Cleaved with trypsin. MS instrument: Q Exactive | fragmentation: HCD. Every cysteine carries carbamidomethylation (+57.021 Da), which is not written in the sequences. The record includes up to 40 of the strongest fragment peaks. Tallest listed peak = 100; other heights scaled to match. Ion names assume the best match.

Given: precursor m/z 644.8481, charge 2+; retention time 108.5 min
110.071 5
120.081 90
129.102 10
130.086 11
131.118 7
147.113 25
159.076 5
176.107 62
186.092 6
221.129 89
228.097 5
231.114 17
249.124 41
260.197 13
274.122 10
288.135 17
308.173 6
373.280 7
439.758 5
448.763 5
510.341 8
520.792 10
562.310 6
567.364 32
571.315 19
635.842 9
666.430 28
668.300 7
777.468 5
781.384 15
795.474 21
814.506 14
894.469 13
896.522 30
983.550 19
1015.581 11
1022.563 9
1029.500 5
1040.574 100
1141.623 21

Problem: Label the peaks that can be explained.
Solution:
mz,ion
110.071,H immonium
120.081,F immonium
129.102,y1-18
130.086,y1-17
147.113,y1
159.076,internal TG
221.129,a2
231.114,b2-18
249.124,b2
260.197,y2
288.135,b3-18
308.173,internal GHL
373.280,y3
439.758,y8-18^2+
448.763,y8^2+
510.341,y4
520.792,y10^2+
562.310,y11-18^2+
567.364,y5
571.315,y11^2+
635.842,prec-18^2+
666.430,y6
777.468,y7-18
795.474,y7
896.522,y8
983.550,y9
1022.563,y10-18
1029.500,b10
1040.574,y10
1141.623,y11

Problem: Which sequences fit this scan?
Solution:
  FTGSTEVGHLIK - 99%

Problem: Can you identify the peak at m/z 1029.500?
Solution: The annotation at m/z 1029.500 is b10, which stands for the first 10 residues (FTGSTEVGHL), charge 1+.

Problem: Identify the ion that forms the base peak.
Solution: m/z 1040.574 is y10: the last 10 residues (GSTEVGHLIK), charge 1+.

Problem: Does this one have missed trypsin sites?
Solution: Missed cleavages: none.